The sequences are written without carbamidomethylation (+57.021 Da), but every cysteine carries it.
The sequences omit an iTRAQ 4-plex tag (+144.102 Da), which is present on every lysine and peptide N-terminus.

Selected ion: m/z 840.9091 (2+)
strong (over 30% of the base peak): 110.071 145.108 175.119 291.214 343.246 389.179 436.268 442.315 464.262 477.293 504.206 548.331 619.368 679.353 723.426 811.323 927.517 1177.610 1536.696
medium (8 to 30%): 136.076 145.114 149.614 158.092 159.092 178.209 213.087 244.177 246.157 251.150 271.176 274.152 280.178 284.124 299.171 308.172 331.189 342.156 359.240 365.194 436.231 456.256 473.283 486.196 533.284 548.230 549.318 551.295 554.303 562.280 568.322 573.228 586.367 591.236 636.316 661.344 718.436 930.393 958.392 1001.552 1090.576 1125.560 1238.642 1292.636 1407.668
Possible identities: {"EDDSYGFHLNAIR": "99%"}
Mods: only the fixed ones
Chemical formula: C71[13C]3H109N20[15N]O24
Error: +0.7 ppm
Bond coverage: 11 of 12
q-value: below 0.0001
From protein: Na(+)/H(+) exchange regulatory cofactor NHE-RF3 (Pdzk1, Q9JIL4)
Protein positions: 384-396
Taxon: Mus musculus
Precursor neutral mass: 1679.804 Da
Order taken from the database: A11-I12
Marked peaks: 110.071 immonium H, 136.076 immonium Y, 145.108 cleaved tag, 158.092 y1-NH3, 175.119 y1, 246.157 a1, 251.150 int(HL), 271.176 y2-NH3, 274.152 b1, 299.171 int(LNA), 342.156 int(GFH), 359.240 y3, 365.194 int(HLN), 389.179 b2, 436.231 int(HLNA), 456.256 y4-NH3, 464.262 y8^2+, 473.283 y4, 486.196 b3-H2O, 504.206 b3, 548.230 b8^2+, 573.228 b4-H2O, 586.367 y5, 591.236 b4, 723.426 y6, 811.323 b6, 927.517 y8, 930.393 a7, 958.392 b7, 1090.576 y9, 1177.610 y10, 1292.636 y11, 1407.668 y12

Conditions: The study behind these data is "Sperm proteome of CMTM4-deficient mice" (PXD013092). This sample is of Mus musculus origin. The sample: material: sperm; itraq mix: Cmtm4 knockout and wild type. The proteins were cleaved with trypsin. Acquisition was done on Q Exactive.